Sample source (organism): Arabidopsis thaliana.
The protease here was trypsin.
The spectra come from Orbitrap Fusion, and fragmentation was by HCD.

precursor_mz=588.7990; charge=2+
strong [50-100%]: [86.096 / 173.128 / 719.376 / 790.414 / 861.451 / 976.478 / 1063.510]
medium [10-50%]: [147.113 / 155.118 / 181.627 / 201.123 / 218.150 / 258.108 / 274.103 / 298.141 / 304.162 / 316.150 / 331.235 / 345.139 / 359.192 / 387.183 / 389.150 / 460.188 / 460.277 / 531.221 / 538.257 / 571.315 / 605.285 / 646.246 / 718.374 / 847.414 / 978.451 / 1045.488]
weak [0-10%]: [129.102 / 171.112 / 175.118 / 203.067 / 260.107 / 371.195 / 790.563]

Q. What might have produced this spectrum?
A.
#1 LSDAAMQEIAK: secure, 99%

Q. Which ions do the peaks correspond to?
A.
147.113 → y1+
218.150 → y2+
331.235 → y3+
460.277 → y4+
719.376 → y6+
790.414 → y7+
861.451 → y8+
976.478 → y9+
1063.510 → y10+
201.123 → b2+
316.150 → b3+
387.183 → b4+
129.102 → y1-H2O+
571.315 → y5-NH3+
298.141 → b3-H2O+
173.128 → a2+
359.192 → a4+
203.067 → SD internal
258.108 → QE internal
260.107 → MQ internal
274.103 → SDA internal
345.139 → SDAA internal
371.195 → QEI internal
389.150 → MQE internal
460.188 → AMQE internal
86.096 → immonium L/I